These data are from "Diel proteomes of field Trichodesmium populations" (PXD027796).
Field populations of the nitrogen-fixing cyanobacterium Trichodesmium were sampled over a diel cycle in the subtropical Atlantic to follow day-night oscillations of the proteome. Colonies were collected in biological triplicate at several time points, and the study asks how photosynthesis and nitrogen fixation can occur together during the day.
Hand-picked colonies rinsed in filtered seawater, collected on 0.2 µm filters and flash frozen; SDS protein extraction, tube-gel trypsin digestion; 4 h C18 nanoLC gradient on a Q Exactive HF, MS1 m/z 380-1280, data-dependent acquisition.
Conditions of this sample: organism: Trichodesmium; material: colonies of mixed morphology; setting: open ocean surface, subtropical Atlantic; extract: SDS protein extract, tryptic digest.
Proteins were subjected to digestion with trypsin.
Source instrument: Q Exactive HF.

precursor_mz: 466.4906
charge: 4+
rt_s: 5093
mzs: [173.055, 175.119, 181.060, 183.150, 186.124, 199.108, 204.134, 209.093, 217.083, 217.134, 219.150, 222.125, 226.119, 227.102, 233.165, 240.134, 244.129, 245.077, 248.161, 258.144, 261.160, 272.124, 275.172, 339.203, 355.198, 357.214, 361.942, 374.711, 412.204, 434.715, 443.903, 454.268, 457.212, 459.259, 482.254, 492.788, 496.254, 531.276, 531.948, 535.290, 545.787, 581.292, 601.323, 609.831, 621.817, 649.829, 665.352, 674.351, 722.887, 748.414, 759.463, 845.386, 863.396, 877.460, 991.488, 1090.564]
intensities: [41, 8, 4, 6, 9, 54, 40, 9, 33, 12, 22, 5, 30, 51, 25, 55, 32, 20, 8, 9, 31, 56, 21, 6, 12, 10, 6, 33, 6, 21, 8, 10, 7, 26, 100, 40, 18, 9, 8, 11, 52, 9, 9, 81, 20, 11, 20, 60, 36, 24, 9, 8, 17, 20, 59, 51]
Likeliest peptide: DGVFPEKVNEGRPYAGK
Confidence: 0.99
Bonds covered: 12 of 16
Measured neutral mass: 1861.933 Da
Stretches of unproven order: D1-G2, G11-R12, P13-Y14, G16-K17
Assignments: [(173.06, "b2"), (186.12, "y2-18"), (199.11, "int(PE-28)"), (204.13, "y2"), (209.09, "int(PE-18)"), (227.10, "int(PE)"), (244.13, "a3"), (258.14, "y3-17"), (272.12, "b3"), (275.17, "y3"), (339.20, "int(EKV-18)"), (355.20, "int(PEK)"), (357.21, "int(EKV)"), (374.71, "y7^2"), (454.27, "int(PEKV)"), (457.21, "int(NEGR)"), (482.25, "y13^3"), (496.25, "y9^2"), (531.28, "y14^3"), (535.29, "y5"), (545.79, "y10^2"), (601.32, "y11-17^2"), (609.83, "y11^2"), (665.35, "y12-18^2"), (674.35, "y12^2"), (722.89, "y13^2"), (748.41, "y7"), (877.46, "y8"), (991.49, "y9"), (1090.56, "y10")]